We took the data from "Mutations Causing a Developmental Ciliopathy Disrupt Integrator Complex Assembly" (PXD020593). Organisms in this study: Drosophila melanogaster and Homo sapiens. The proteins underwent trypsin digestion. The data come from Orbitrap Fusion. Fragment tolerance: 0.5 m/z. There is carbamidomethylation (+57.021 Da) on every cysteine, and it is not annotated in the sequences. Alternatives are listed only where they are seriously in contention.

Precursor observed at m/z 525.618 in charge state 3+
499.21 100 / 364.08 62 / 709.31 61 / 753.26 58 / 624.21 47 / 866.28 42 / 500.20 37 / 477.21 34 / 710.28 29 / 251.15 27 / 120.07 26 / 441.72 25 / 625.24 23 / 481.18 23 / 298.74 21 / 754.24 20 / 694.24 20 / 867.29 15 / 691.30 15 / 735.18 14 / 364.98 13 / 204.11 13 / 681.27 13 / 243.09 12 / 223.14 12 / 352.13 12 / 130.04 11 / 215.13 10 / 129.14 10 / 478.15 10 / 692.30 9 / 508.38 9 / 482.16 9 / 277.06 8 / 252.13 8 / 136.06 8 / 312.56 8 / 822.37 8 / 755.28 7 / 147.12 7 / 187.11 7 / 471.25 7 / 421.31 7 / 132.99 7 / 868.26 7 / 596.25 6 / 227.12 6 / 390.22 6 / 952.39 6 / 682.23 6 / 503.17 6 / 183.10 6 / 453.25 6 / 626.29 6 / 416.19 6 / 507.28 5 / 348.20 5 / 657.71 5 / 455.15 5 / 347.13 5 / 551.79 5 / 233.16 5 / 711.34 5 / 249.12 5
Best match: HLTFPLLEFLCGK
Confidence: 0.99
Could also be: none in contention
Modifications: only the fixed ones
Molecular formula: C75H115N17O18S
Calculated mass: 1573.8327 Da
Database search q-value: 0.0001
Precursor neutral mass: 1573.832 Da
Ions assigned:
m/z 120.07: F immonium
m/z 130.04: y1-17
m/z 147.12: y1
m/z 187.11: y2-17
m/z 204.11: y2
m/z 223.14: a2
m/z 233.16: b2-18
m/z 251.15: b2
m/z 298.74: b5^2
m/z 312.56: y5^2
m/z 352.13: b3
m/z 364.08: y3
m/z 364.98: y3 iso1
m/z 477.21: y4
m/z 478.15: y4 iso1
m/z 481.18: b4-18 or y8-18^2
m/z 499.21: b4
m/z 500.20: b4 iso1
m/z 596.25: b5
m/z 624.21: y5
m/z 625.24: y5 iso1
m/z 691.30: b6-18
m/z 709.31: b6
m/z 710.28: b6 iso1
m/z 753.26: y6
m/z 754.24: y6 iso1
m/z 822.37: b7
m/z 866.28: y7
m/z 867.29: y7 iso1